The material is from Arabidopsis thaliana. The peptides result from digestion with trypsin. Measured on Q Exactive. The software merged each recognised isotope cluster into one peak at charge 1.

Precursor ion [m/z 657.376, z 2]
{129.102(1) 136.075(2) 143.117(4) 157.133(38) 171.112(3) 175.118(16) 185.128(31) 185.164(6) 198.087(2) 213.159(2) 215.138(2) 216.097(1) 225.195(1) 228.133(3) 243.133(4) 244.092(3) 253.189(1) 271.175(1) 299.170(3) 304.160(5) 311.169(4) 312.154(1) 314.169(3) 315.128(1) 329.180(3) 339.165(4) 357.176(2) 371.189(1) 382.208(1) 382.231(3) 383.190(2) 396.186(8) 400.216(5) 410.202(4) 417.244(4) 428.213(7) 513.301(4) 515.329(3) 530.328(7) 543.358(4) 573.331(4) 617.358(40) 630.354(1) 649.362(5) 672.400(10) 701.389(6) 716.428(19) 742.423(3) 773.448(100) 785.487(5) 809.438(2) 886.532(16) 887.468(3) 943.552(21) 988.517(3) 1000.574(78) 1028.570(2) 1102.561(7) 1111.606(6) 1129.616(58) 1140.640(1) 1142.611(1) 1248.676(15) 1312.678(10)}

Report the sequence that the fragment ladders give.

For precursor m/z 657.376 and charge 2+: neutral mass 1312.737 Da.

y series from the C-terminal end, starting value H2O + H+ (19.018):
y1 175.118: +156.100 = R
y2 304.160: +129.042 = E
y3 417.244: +113.084 = L/I
y4 530.328: +113.084 = L/I
y5 617.358: +87.030 = S
y6 716.428: +99.070 = V
y7 773.448: +57.020 = G
y8 886.532: +113.084 = L/I
y9 943.552: +57.020 = G
y10 1000.574: +57.022 = G
y11 1129.616: +129.042 = E
Delta mass, final y ion to intact peptide (MH+): 184.13 = a gap that may be A + L/I (this step gives no order)

Start at 1.007 (a proton) and follow the b series from the N-terminus:
b2 185.128: +184.121 = a gap that may be A + L/I (this step gives no order)
b3 314.169: +129.041 = E
b4 371.189: +57.020 = G
b5 428.213: +57.024 = G

Sequence with mass gaps: [184.121]EGGLGVSLLER. L = Leu or Ile.

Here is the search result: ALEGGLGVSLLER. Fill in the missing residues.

Gap 184.121 -> AL (184.121)
Total: 1312.735 Da calculated, 1312.737 Da from the precursor.

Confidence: confident, 99%
Peak assignments: internal GL-CO = 143.12, a2 = 157.13, internal GL = 171.11, y1 = 175.12, b2 = 185.13, internal LE-CO = 215.14, internal GGL = 228.13, internal LE = 243.13, internal EGG = 244.09, y2 = 304.16, b3 = 314.17, internal LEGG = 357.18, b4 = 371.19, y3-NH3 = 400.22, b5-H2O = 410.20, y3 = 417.24, b5 = 428.21, y4-NH3 = 513.30, y4 = 530.33, y5 = 617.36, y6 = 716.43, y7 = 773.45, y8 = 886.53, y9 = 943.55, y10 = 1000.57, y11-H2O = 1111.61, y11 = 1129.62